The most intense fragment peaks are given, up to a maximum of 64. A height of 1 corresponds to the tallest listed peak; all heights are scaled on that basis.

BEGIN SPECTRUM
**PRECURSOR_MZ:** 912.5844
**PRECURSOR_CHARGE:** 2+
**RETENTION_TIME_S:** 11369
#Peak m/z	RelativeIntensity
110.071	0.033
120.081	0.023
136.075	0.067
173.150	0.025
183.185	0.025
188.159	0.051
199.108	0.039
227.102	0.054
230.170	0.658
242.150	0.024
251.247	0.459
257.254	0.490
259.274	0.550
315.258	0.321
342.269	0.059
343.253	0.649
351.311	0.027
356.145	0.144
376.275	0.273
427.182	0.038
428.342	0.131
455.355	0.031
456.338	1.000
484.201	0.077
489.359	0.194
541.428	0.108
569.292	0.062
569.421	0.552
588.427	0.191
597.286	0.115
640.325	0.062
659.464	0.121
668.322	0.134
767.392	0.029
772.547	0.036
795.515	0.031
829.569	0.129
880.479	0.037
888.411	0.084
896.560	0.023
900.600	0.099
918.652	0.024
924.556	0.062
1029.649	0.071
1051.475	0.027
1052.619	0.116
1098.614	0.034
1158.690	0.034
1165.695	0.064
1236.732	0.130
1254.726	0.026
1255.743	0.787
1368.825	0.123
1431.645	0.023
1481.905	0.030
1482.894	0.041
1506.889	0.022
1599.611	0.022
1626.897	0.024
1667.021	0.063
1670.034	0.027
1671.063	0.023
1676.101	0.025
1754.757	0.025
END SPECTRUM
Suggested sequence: (+229.16)-IIIPEEAGLAVLK(+229.16), likely, 80% / (+229.16)-LIIPEEAGLAVLK(+229.16), long shot, 20%
What each peak is (first sequence):
| m/z | ion |
|---|---|
| 376.275 | y1 |
| 489.359 | y2 |
| 588.427 | y3 |
| 659.464 | y4 |
| 772.547 | y5 |
| 829.569 | y6 |
| 900.600 | y7 |
| 1029.649 | y8 |
| 1158.690 | y9 |
| 1255.743 | y10 |
| 1368.825 | y11 |
| 1481.905 | y12 |
| 343.253 | b1 |
| 456.338 | b2 |
| 569.421 | b3 |
| 795.515 | b5 |
| 924.556 | b6 |
| 1052.619 | b8 |
| 1165.695 | b9 |
| 1236.732 | b10 |
| 315.258 | a1 |
| 428.342 | a2 |
| 541.428 | a3 |
| 896.560 | a6 |
| 199.108 | internal PE-CO |
| 227.102 | internal PE |
| 242.150 | internal AGL |
| 356.145 | internal PEE |
| 427.182 | internal PEEA |
| 484.201 | internal PEEAG |
| 597.286 | internal PEEAGL |
| 230.170 | whole tag |

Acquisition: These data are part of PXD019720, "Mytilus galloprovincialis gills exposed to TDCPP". Taxonomy: Mytilus galloprovincialis. Conditions of this sample: run type: fraction series; material: gills; mixed conditions: control, solvent control (acetone) and TDCPP 10 µg/L at 7 and 28 days; extract: high pH reversed-phase peptide fraction; fraction: fraction 6. The sample was digested using trypsin. For these measurements the instrument was LTQ Orbitrap Elite.